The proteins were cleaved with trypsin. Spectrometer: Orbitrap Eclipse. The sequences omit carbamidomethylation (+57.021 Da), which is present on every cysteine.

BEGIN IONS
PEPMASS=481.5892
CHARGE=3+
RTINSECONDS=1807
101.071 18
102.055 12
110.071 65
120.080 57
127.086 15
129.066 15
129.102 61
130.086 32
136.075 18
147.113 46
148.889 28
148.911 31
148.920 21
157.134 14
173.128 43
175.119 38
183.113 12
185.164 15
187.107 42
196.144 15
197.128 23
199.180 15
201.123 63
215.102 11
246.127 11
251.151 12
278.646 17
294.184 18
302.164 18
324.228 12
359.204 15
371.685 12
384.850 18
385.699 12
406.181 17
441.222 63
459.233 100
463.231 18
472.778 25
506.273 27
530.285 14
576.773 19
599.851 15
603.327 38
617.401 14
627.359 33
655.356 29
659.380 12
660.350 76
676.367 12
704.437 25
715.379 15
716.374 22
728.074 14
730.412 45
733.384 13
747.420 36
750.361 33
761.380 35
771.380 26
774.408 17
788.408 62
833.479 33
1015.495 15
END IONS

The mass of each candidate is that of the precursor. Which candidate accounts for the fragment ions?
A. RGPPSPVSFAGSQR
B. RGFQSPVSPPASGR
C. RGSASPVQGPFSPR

The answer is C. Count the b and y ions that match: 1 for A, 1 for B and 10 for C.

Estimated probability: 99%
Ion assignments: b5 459.233; y6 660.350; b5-18 441.222; y7 788.408; F immonium 120.080; y1 175.119; y5 603.327; a7 627.359; b7 655.356; y4 506.273; y7-17 771.380; Q immonium 101.071; y5^2+ 302.164; b6^2+ 278.646; y3 359.204; y7-18^2+ 385.699